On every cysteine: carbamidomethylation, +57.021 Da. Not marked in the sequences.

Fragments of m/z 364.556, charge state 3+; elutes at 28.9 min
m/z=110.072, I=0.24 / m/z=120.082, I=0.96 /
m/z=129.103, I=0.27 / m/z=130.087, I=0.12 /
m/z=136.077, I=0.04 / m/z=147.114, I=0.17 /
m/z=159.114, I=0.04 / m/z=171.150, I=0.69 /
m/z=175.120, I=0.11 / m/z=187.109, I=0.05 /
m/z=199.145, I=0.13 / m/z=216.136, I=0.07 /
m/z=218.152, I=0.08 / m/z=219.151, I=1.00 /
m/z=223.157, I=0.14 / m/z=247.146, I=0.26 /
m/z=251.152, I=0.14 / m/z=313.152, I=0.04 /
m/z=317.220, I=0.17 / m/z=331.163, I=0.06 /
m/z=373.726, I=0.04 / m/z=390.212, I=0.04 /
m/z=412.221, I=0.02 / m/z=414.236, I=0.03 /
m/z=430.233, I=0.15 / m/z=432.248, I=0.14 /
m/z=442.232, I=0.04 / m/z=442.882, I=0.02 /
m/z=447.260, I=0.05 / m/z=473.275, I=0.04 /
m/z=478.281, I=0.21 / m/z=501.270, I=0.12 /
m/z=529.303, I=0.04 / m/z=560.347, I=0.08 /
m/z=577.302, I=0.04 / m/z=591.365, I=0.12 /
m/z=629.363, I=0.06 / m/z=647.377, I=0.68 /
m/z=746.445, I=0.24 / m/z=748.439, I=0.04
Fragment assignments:
147.114 → y1
218.152 → y2
317.220 → y3
159.114 → y3^2
432.248 → y4
560.347 → y5
647.377 → y6
746.445 → y7
373.726 → y7^2
447.260 → y8^2
199.145 → b2
473.275 → b9^2
129.103 → y1-18
130.087 → y1-17
414.236 → y4-18
629.363 → y6-18
171.150 → a2
187.109 → int VS
216.136 → int SK
219.151 → int VF-28
247.146 → int VF
313.152 → int SKD-18
331.163 → int SKD
430.233 → int VSKD
120.082 → imm F
Possible identities:
1. VVFVSKDVAK	very high, 99%
Monoisotopic mass: 1090.6386 Da
Protein: Ketohexokinase (KHK, P50053)
Neutral mass: 1090.646 Da
Residues whose order the peaks leave open: none

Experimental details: Organism: Homo sapiens. Fragmentation was carried out by HCD.